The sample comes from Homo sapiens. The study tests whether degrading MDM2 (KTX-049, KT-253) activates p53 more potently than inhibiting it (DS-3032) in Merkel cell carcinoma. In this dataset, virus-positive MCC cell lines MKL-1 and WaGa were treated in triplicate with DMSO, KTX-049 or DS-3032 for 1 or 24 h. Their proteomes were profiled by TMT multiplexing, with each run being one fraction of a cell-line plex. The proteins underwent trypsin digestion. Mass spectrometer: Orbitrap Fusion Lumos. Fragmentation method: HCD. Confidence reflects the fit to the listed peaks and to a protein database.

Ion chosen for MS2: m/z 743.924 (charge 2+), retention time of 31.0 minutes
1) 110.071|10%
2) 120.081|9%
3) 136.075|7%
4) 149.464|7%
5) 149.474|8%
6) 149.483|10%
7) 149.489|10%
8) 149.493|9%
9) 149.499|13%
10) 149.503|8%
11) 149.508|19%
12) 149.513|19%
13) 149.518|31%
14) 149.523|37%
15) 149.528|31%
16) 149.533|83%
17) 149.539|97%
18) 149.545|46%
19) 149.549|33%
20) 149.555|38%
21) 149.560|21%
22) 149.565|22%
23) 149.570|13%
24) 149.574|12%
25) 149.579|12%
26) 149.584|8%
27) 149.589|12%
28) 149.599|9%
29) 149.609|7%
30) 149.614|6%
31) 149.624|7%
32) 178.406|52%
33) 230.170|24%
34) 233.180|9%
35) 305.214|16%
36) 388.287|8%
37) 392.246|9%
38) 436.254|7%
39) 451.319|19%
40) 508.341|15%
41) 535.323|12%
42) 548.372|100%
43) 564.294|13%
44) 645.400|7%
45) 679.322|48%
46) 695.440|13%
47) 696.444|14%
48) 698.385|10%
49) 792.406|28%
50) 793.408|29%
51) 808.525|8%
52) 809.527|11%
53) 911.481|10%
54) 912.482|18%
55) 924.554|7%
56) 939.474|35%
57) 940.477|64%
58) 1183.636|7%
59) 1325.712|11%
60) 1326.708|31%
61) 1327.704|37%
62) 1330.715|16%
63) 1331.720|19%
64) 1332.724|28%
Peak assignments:
ion	m/z
immonium F	120.08
cleaved tag	305.21
b1	392.25
y1	451.32
y2	548.37
b3	564.29
b4	679.32
y3	695.44
b5	792.41
y4	808.53
a6	911.48
b6	939.47
Peptide: (+304.21)-SGDDLFPK(+304.21)
Estimated confidence: firm
Alternative assignments: none found
Modified residues: a TMTpro tag on the N-terminus and a TMTpro tag on K8; Calculated monoisotopic mass: 1485.8324 Da; Explained intensity: 22%; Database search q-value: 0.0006; Protein match: Aldo-keto reductase family 1 member B10 (AKR1B10, O60218); Protein positions: 118-125; Measured neutral mass: 1485.833 Da; Order not shown by the fragments: G2-D3